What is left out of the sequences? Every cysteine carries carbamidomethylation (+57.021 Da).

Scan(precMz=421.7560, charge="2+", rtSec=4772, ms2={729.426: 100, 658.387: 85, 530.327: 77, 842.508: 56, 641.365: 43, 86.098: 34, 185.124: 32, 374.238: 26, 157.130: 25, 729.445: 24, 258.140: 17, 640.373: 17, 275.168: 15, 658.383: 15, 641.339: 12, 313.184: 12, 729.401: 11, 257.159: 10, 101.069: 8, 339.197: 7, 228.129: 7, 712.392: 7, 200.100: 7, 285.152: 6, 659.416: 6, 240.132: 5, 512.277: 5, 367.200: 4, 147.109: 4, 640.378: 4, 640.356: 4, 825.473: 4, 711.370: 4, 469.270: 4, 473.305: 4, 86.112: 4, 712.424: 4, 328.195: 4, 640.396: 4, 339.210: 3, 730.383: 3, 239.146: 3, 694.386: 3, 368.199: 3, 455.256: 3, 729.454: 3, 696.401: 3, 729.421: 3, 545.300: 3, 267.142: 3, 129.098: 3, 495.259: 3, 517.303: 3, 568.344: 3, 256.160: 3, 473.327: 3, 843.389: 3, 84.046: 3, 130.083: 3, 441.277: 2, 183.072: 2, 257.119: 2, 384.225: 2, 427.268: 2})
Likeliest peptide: IAQGVVQK
Estimated confidence: 0.99
Modifications: none
Calculated monoisotopic mass: 841.5022 Da
Error: -5.6 ppm
Intensity explained: 66%
Backbone bonds with an ion: 7 of 7
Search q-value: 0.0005
Protein match: Deoxyuridine 5'-triphosphate nucleotidohydrolase (dut, O25536)
Residues: 108-115
Protein's organism: Helicobacter pylori
Neutral mass: 841.497 Da
Peak identities: L/I immonium at 86.098; Q immonium at 101.069; internal-AQ at 200.100; y5-NH3++ at 257.159; y2-NH3 at 258.140; y2 at 275.168; internal-QGV at 285.152; b3 at 313.184; y3 at 374.238; internal-QGVV at 384.225; a5 at 441.277; b5 at 469.270; y4 at 473.305; y5 at 530.327; b6 at 568.344; y6-NH3 at 641.365; y6 at 658.387; b7 at 696.401; y7-NH3 at 712.392; y7 at 729.426; p at 842.508

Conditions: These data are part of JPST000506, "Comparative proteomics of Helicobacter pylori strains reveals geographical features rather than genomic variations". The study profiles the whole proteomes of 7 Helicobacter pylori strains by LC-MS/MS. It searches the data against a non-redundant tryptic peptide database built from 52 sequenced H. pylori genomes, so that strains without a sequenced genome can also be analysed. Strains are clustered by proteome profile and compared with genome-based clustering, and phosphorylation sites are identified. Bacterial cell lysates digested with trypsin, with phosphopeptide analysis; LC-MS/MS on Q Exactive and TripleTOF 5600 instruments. Proteolysis was carried out with trypsin.